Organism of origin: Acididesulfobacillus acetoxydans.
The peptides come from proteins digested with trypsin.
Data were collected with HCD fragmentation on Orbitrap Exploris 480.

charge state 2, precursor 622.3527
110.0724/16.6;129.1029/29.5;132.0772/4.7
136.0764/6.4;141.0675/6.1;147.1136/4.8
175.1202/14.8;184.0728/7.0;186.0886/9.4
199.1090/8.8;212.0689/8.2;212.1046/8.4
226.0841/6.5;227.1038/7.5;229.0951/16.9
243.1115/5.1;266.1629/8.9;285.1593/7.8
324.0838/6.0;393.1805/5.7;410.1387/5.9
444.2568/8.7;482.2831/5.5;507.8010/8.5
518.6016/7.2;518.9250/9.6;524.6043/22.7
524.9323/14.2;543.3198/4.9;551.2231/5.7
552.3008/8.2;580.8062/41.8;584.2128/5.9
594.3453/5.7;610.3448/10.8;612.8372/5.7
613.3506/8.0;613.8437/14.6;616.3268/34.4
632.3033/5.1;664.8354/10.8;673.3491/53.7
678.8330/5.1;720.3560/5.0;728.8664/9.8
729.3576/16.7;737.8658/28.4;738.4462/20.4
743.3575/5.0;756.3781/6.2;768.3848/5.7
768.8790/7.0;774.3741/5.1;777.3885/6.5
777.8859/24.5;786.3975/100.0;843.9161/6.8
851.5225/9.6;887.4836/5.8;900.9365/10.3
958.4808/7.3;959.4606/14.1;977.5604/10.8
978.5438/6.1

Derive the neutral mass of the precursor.
With 1.00728 as the proton mass, (m/z − 1.00728) × 2 = 1242.691 Da.

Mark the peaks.
175.1202: y1 | 482.2831: y4 | 610.3448: y5 | 738.4462: y6 | 851.5225: y7 | 507.8010: y8^2+ | 543.3198: y9^2+ | 393.1805: b4 | 141.0675: b2-H2O | 212.1046: b3-H2O | 613.3506: precursor-H2O^2+ | 613.8437: precursor-NH3^2+ | 110.0724: immonium H | 136.0764: immonium Y

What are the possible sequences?
1) GTAYIKQHGIR - high

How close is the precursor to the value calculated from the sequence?
Theoretical m/z = 622.3489, thus error = +6.1 ppm.

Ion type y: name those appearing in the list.
y1, y4, y5, y6, y7, y8 and y9.